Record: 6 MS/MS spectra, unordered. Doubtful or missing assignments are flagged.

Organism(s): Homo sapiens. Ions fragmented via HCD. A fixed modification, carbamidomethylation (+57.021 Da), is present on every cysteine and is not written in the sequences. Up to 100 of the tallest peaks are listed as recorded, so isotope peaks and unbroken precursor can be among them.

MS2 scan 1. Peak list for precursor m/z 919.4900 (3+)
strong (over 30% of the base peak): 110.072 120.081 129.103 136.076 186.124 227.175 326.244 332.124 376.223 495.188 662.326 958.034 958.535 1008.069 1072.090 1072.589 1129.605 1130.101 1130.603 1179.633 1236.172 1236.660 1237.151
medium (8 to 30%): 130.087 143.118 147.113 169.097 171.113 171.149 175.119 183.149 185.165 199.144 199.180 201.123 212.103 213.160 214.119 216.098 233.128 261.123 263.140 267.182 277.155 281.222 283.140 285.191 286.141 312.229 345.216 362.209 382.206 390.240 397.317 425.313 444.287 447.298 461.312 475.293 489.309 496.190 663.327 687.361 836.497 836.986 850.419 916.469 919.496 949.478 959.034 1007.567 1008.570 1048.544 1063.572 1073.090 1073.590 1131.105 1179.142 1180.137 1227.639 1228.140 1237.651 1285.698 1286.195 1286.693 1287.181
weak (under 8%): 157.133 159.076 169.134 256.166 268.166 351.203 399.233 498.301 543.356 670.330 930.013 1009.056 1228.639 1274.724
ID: GKVNVDEVGGEALGRLLVVYPWTQR selected as M+1, probability 90%
Intensity explained: 49%
Protein match: Hemoglobin subunit beta (HBB, P68871)
Residues: 17-41
Ion assignments: 175.119 [y1]; 687.361 [y5]; 850.419 [y6]; 949.478 [y7]; 1048.544 [y8]; 1274.724 [y10]; 836.497 [y14^2]; 958.034 [y17^2]; 1007.567 [y18^2]; 1072.090 [y19^2]; 1129.605 [y20^2]; 1179.142 [y21^2]; 1236.172 [y22^2]; 1285.698 [y23^2]; 186.124 [b2]; 285.191 [b3]; 399.233 [b4]; 498.301 [b5]; 670.330 [y5-17]; 1063.572 [y19-17^2]; 1227.639 [y22-17^2]; 169.097 [b2-17]; 267.182 [b3-18]; 268.166 [b3-17]; 382.206 [b4-17]; 214.119 [internal-VGG]; 286.141 [internal-EVG]; 312.229 [internal-LVV]; 326.244 [internal-LLV]; 362.209 [internal-VVY]; 425.313 [internal-LLVV]; 475.293 [internal-LVVY]; 136.076 [imm Y]; 958.535 [y17^2+i]; 959.034 [y17^2+2i]; 1008.069 [y18^2+i]; 1008.570 [y18^2+2i]; 1072.589 [y19^2+i]; 1073.090 [y19^2+2i]; 1073.590 [y19^2+3i]; 1130.101 [y20^2+i]; 1130.603 [y20^2+2i]; 1131.105 [y20^2+3i]; 1228.140 [y22-17^2+i]; 1228.639 [y22-17^2+2i]; 1286.195 [y23^2+i]; 1286.693 [y23^2+2i]

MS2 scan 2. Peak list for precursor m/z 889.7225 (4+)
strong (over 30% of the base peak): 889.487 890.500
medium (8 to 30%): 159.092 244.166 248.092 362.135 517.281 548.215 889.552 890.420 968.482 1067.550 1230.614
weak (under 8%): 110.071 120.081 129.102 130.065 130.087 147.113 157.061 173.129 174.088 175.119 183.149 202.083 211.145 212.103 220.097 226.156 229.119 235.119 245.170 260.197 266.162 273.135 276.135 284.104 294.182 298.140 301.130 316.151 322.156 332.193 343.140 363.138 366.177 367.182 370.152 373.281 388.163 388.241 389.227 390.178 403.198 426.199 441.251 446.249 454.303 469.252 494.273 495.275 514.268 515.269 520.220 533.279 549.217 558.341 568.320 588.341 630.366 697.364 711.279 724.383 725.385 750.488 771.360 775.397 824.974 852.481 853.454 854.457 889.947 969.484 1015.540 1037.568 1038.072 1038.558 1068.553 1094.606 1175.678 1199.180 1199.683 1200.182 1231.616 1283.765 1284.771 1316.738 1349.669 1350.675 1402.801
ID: NSWNFQFPHPLLPNVDFVGGLHCKPAKPLPK selected as M+1, probability 80%; else NSWN(+0.98)FQFPHPLLPNVDFVGGLHCKPAKPLPK, probability 10%
Ion assignments for the leading candidate: 147.113 [y1]; 244.166 [y2]; 454.303 [y4]; 750.488 [y7]; 1175.678 [y10]; 588.341 [y10^2]; 1402.801 [y13]; 824.974 [y15^2]; 1037.568 [y19^2]; 1199.180 [y22^2]; 202.083 [b2]; 388.163 [b3]; 129.102 [y1-18]; 130.087 [y1-17]; 226.156 [y2-18]; 370.152 [b3-18]; 174.088 [a2]; 390.178 [internal-NFQ]; 426.199 [internal-PNVD]; 558.341 [internal-PHPLL]; 110.071 [imm H]; 120.081 [imm F]; 159.092 [imm W]; 245.170 [y2+i]; 1038.072 [y19^2+i]; 1199.683 [y22^2+i]; 1200.182 [y22^2+2i]

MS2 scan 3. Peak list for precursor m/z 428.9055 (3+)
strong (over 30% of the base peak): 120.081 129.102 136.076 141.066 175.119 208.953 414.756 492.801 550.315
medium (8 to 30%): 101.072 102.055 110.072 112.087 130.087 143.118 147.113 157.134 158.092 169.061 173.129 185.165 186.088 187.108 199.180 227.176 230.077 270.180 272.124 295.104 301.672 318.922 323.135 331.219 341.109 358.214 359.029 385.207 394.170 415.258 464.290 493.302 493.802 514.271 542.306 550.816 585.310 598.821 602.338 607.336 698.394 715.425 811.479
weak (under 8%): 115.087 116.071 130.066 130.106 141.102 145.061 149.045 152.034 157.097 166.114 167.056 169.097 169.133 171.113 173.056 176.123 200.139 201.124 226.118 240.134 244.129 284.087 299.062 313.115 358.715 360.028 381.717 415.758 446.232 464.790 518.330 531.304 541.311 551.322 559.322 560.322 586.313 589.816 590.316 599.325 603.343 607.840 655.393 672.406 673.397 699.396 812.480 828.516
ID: ANDGVLLAAERR, probability 99%
Error: +0.1 ppm
Intensity explained: 50%
Protein match: Proteasome subunit alpha type-4 (PSMA4, P25789)
Residues: 39-50
Ion assignments: 175.119 [y1]; 331.219 [y2]; 166.114 [y2^2]; 531.304 [y4]; 602.338 [y5]; 301.672 [y5^2]; 715.425 [y6]; 358.214 [y6^2]; 414.756 [y7^2]; 464.290 [y8^2]; 492.801 [y9^2]; 550.315 [y10^2]; 607.336 [y11^2]; 186.088 [b2]; 514.271 [y4-17]; 585.310 [y5-17]; 698.394 [y6-17]; 811.479 [y7-17]; 541.311 [y10-18^2]; 598.821 [y11-17^2]; 169.061 [b2-17]; 284.087 [b3-17]; 341.109 [b4-17]; 158.092 [a2]; 270.180 [internal-GVL]; 272.124 [internal-DGV]; 385.207 [internal-DGVL]; 102.055 [imm E]; 112.087 [imm R-17]; 176.123 [y1+i]; 358.715 [y6^2+i]; 415.258 [y7^2+i]; 415.758 [y7^2+2i]; 464.790 [y8^2+i]; 493.302 [y9^2+i]; 493.802 [y9^2+2i]; 550.816 [y10^2+i]; 551.322 [y10^2+2i]; 586.313 [y5-17+i]; 599.325 [y11-17^2+i]; 603.343 [y5+i]; 607.840 [y11^2+i]; 699.396 [y6-17+i]; 812.480 [y7-17+i]

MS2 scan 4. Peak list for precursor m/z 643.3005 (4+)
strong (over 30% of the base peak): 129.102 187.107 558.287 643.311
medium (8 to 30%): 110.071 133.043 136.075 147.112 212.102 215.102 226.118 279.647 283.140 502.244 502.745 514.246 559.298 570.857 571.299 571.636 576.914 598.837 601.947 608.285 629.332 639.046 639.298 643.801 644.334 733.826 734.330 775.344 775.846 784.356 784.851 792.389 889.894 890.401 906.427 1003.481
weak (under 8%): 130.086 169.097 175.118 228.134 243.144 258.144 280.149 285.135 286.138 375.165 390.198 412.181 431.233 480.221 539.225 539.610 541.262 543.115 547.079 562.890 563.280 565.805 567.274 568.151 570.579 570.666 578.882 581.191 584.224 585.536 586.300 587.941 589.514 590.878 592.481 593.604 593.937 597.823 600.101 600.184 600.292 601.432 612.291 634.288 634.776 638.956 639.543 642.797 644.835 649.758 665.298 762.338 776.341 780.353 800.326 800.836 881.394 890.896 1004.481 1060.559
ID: DVNKQEEKNEDHTPNYAPANEK, probability 99%
Error: +1.9 ppm
Intensity explained: 52%
Protein match: Equatorin (EQTN, Q9NQ60)
Residues: 36-57
Ion assignments: 147.112 [y1]; 390.198 [y3]; 558.287 [y5]; 279.647 [y5^2]; 629.332 [y6]; 792.389 [y7]; 906.427 [y8]; 1003.481 [y9]; 502.244 [y9^2]; 215.102 [b2]; 665.298 [b11^2]; 733.826 [b12^2]; 784.356 [b13^2]; 889.894 [b15^2]; 593.604 [b15^3]; 129.102 [y1-18]; 130.086 [y1-17]; 258.144 [y2-18]; 541.262 [y5-17]; 612.291 [y6-17]; 775.344 [b13-18^2]; 775.846 [b13-17^2]; 881.394 [b15-17^2]; 187.107 [a2]; 639.046 [prec-17^4]; 169.097 [internal-AP]; 212.102 [internal-PN]; 243.144 [internal-NK]; 283.140 [internal-PAN]; 375.165 [internal-PNY]; 412.181 [internal-PANE]; 110.071 [imm H]; 136.075 [imm Y]; 280.149 [y5^2+i]; 502.745 [y9^2+i]; 593.937 [b15^3+i]; 639.298 [prec-17^4+i]; 639.543 [prec-17^4+2i]; 734.330 [b12^2+i]; 776.341 [b13-17^2+i]; 890.401 [b15^2+i]; 890.896 [b15^2+2i]; 1004.481 [y9+i]

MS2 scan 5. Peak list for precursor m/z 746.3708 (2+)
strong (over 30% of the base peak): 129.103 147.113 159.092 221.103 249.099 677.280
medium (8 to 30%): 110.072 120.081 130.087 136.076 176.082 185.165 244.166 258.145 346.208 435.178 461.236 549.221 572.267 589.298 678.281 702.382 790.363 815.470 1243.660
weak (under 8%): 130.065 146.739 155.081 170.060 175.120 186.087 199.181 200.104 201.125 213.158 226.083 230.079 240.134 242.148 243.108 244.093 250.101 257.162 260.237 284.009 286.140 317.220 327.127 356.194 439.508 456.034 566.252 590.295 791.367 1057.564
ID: (-17.03)-QHWNQLIQDAQK, probability 99%
Error: +0.3 ppm
Intensity explained: 72%
Protein match: Probable helicase senataxin (SETX, Q7Z333)
Residues: 2432-2443
Ion assignments: 147.113 [y1]; 346.208 [y3]; 461.236 [y4]; 589.298 [y5]; 702.382 [y6]; 815.470 [y7]; 1057.564 [y9]; 249.099 [b2]; 435.178 [b3]; 549.221 [b4]; 677.280 [b5]; 790.363 [b6]; 129.103 [y1-18]; 130.087 [y1-17]; 257.162 [y2-18]; 258.145 [y2-17]; 572.267 [y5-17]; 221.103 [a2]; 200.104 [internal-AQ]; 243.108 [internal-NQ]; 244.093 [internal-QD]; 356.194 [internal-NQL]; 110.072 [imm H]; 159.092 [imm W]; 250.101 [b2+i]; 678.281 [b5+i]; 791.367 [b6+i]

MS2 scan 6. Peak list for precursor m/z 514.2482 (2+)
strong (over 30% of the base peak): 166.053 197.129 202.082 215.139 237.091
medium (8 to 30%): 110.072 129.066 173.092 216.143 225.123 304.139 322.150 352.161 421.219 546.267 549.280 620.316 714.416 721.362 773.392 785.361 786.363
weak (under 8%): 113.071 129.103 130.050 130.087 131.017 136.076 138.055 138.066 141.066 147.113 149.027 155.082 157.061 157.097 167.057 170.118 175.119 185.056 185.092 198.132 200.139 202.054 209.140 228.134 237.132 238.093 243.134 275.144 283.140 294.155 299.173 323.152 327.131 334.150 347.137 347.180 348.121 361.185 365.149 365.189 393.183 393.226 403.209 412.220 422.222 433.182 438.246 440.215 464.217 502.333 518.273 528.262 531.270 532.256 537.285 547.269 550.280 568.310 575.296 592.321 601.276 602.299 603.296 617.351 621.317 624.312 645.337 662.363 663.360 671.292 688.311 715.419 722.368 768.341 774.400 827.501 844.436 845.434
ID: ELPSHVQAM(+15.99), probability 99%
Error: +1.4 ppm
Intensity explained: 62%
Protein match: Probable helicase senataxin (SETX, Q7Z333)
Residues: 2072-2080
Ion assignments: 166.053 [y1]; 237.091 [y2]; 365.149 [y3]; 464.217 [y4]; 601.276 [y5]; 688.311 [y6]; 785.361 [y7]; 393.183 [y7^2]; 243.134 [b2]; 173.092 [y2-64]; 347.137 [y3-18]; 348.121 [y3-17]; 624.312 [y6-64]; 721.362 [y7-64]; 768.341 [y7-17]; 361.185 [y7-64^2]; 225.123 [b2-18]; 546.267 [b5-18]; 645.337 [b6-18]; 773.392 [b7-18]; 844.436 [b8-18]; 215.139 [a2]; 157.097 [internal-PS-28]; 185.092 [internal-PS]; 200.139 [internal-VQ-28]; 228.134 [internal-VQ]; 299.173 [internal-VQA]; 304.139 [internal-PSH-18]; 322.150 [internal-PSH]; 421.219 [internal-PSHV]; 549.280 [internal-PSHVQ]; 620.316 [internal-PSHVQA]; 110.072 [imm H]; 167.057 [y1+i]; 216.143 [a2+i]; 238.093 [y2+i]; 323.152 [internal-PSH+i]; 422.222 [internal-PSHV+i]; 547.269 [b5-18+i]; 550.280 [internal-PSHVQ+i]; 621.317 [internal-PSHVQA+i]; 722.368 [y7-64+i]; 774.400 [b7-18+i]; 786.363 [y7+i]